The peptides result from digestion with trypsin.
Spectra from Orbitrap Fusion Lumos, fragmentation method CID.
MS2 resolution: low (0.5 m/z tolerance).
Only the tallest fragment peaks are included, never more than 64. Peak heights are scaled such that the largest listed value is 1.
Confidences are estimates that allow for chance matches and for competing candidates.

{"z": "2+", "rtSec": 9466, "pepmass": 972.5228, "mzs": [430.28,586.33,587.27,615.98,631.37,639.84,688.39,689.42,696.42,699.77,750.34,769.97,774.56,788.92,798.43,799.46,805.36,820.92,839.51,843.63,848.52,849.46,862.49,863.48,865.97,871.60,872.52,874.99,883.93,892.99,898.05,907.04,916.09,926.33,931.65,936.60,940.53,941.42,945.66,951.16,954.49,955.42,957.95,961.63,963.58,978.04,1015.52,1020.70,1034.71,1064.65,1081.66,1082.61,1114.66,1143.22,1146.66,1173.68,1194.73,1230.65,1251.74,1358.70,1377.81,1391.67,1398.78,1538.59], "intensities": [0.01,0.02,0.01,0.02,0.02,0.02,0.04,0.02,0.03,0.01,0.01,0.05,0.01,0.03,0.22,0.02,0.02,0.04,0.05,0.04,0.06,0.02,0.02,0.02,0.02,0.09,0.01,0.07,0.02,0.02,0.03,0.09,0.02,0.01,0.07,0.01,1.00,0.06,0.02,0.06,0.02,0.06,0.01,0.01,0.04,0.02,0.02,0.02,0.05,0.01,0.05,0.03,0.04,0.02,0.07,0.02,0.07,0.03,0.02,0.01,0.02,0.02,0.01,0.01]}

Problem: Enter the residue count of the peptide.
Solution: 17 residues long.

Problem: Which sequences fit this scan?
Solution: [+229.1629]-AERPDGLILGM[+15.9949]GGQTAL
Probability correct: 0.99
Runners-up: none found

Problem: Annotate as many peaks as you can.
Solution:
1146.66,y12
798.43,b5
1081.66,b8 +GLI
1194.73,b9 +L
871.60,b15^2+
907.04,b16^2+ +A
940.53,a7
963.58,prec-H2O^2+
799.46,b5 isotope
1082.61,b8 isotope

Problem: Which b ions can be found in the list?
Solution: b5, b8, b9, b15 and b16.

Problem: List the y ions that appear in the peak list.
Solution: y12.

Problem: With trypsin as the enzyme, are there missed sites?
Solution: Missed cleavages: none.

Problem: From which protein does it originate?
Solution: Carbamoyl-phosphate synthase [ammonia], mitochondrial (Cps1, P07756), residues 498 to 514.